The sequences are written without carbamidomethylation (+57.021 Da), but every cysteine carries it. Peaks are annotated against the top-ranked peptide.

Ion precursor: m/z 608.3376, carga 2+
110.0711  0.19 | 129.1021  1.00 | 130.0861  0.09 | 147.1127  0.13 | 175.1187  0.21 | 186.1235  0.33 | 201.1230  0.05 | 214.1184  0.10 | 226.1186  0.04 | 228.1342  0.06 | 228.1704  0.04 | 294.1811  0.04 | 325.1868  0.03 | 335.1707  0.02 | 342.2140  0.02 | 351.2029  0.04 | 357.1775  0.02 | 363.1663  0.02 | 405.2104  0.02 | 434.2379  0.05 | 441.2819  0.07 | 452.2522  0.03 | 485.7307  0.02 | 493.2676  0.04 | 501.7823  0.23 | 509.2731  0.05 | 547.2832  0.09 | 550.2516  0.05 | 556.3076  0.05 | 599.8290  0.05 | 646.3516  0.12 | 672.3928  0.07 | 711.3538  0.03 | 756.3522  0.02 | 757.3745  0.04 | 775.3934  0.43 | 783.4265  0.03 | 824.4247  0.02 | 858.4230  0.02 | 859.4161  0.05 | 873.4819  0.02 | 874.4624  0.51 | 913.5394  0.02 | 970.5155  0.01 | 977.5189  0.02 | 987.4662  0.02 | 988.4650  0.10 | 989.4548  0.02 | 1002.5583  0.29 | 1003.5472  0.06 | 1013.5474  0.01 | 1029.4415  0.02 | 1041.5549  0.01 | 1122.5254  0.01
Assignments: 175.1187 y1 +R, 405.2104 y3 +TE, 547.2832 y5 +AA, 646.3516 y6 +V, 775.3934 y7 +E, 874.4624 y8 +V, 1002.5583 y9 +K, 501.7823 y9²⁺, 214.1184 b2 +NV, 342.2140 b3 +K, 441.2819 b4 +V, 1041.5549 b10, 493.2676 y9-NH3²⁺, 325.1868 b3-NH3, 186.1235 a2, 599.8290 precursor-NH3²⁺, 228.1704 internal-VK
Interpretation: NVKVEVAATER (very strong, 99%)
PTMs: none | Elemental formula: C51H90N16O18 | Mass error: -1.0 ppm | Observed mass: 1214.661 Da | Residues the ladder does not order: N1-V2, T9-E10

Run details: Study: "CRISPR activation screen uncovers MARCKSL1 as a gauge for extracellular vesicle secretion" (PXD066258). The specimen is from Homo sapiens. Proteins were cut into peptides with trypsin. Peptides were fragmented with HCD.